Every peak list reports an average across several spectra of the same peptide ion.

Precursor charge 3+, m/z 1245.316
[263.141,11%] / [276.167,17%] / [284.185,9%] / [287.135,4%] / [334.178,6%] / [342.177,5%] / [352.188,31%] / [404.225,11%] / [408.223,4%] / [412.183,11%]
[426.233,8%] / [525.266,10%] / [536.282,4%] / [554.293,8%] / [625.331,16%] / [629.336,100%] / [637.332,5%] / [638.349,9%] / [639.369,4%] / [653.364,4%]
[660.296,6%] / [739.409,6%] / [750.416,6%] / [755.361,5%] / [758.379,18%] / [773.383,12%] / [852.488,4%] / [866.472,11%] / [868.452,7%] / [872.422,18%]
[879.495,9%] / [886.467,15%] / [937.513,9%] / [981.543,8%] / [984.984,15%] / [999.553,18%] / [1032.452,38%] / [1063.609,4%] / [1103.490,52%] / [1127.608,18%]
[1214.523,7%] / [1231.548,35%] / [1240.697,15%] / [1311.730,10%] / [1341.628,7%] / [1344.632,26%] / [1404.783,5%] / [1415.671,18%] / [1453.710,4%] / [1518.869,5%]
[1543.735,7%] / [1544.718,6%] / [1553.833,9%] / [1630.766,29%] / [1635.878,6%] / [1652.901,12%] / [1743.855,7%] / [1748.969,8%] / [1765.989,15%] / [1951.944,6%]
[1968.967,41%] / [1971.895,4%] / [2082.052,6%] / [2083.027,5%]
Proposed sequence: FTPQGEILLQLANQVLPQISQALQAC[Carbamidomethyl]NEPQQTR (0.99)
Modified residues: carbamidomethylation on C26
Elemental formula: C162H265N47O52S
Calculated monoisotopic mass: 3732.9257 Da
Cleavages seen: 23 of 32
Species: Escherichia coli
Order taken from the database: F1-E6, N13-Q14, P17-Q18, P29-Q30, T32-R33
Identified fragments: 276.167 = y2, 404.225 = y3, 629.336 = y5, 758.379 = y6, 872.422 = y7, 1032.452 = y8, 1103.490 = y9, 1231.548 = y10, 1344.632 = y11, 1415.671 = y12, 1543.735 = y13, 1630.766 = y14, 1743.855 = y15, 1968.967 = y17, 984.984 = y17^2, 2082.052 = y18, 660.296 = b6, 773.383 = b7, 886.467 = b8, 999.553 = b9, 1127.608 = b10, 1240.697 = b11, 1311.730 = b12, 1553.833 = b14, 1652.901 = b15, 1765.989 = b16, 1214.523 = y10-NH3, 1951.944 = y17-NH3, 868.452 = b8-H2O, 981.543 = b9-H2O, 1635.878 = b15-NH3, 1748.969 = b16-NH3, 287.135 = int SQA, 342.177 = int NQV, 412.183 = int PQGE, 426.233 = int PQIS, 525.266 = int PQGEI, 554.293 = int PQISQ, 625.331 = int PQISQA, 638.349 = int PQGEIL, 1544.718 = y13+i, 2083.027 = y18+i

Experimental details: The sample was prepared from Escherichia coli. Fragmentation technique: HCD.